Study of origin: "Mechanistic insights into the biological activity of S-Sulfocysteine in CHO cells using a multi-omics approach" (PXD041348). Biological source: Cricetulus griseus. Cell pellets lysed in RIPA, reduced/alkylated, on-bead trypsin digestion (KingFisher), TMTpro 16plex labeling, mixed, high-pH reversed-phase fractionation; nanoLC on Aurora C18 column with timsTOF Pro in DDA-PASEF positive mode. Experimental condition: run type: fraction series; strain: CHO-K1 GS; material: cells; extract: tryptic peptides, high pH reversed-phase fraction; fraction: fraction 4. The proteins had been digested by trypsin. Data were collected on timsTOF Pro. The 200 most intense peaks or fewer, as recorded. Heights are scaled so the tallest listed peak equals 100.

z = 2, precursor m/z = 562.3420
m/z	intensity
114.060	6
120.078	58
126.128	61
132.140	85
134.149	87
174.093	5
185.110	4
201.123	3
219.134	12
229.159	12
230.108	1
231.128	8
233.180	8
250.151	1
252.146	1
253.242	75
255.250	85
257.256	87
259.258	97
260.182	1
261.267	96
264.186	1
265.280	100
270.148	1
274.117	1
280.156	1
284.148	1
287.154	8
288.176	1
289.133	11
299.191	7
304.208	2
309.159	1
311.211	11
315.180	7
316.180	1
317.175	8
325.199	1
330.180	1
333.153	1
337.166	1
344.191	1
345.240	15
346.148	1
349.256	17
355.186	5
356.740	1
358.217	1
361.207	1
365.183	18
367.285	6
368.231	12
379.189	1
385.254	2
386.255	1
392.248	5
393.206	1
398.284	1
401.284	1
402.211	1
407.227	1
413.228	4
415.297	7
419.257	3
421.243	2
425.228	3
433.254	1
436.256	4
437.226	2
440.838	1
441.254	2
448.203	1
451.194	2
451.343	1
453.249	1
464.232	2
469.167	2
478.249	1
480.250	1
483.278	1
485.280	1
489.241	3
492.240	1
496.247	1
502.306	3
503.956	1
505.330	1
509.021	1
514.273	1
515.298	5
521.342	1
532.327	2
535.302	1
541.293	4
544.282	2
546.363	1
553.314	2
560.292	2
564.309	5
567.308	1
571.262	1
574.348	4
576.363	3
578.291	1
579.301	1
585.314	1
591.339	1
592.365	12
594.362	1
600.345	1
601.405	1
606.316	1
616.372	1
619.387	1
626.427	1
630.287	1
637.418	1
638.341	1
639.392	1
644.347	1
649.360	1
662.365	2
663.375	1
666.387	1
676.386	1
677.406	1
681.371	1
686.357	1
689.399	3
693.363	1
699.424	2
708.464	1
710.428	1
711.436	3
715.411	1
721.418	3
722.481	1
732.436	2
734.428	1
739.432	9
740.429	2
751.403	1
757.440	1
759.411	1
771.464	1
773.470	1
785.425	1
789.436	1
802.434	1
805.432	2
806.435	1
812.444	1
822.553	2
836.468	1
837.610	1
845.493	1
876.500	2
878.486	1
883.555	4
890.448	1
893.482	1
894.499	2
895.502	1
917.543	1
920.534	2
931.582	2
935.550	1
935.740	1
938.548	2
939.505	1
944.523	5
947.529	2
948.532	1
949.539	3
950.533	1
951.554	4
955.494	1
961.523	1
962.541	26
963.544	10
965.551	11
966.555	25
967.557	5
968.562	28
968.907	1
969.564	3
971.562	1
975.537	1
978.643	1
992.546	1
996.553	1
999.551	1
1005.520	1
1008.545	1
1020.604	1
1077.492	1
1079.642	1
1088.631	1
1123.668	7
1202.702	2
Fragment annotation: 385.254 [y3], 532.327 [y4], 732.436 [y6], 392.248 [b1], 505.330 [b2], 592.365 [b3], 739.432 [b4], 368.231 [y3-NH3], 515.298 [y4-NH3], 715.411 [y6-NH3], 358.217 [y6-NH3++], 574.348 [b3-H2O], 721.418 [b4-H2O], 711.436 [a4], 120.078 [immonium F], 126.128 [tag reporter], 132.140 [tag reporter], 134.149 [tag reporter], 386.255 [y3 M+1], 740.429 [b4 M+1]
Possible sequences:
- [+304.2071]-SLSFPIR (prob. 80%)
- none of these (prob. 20%)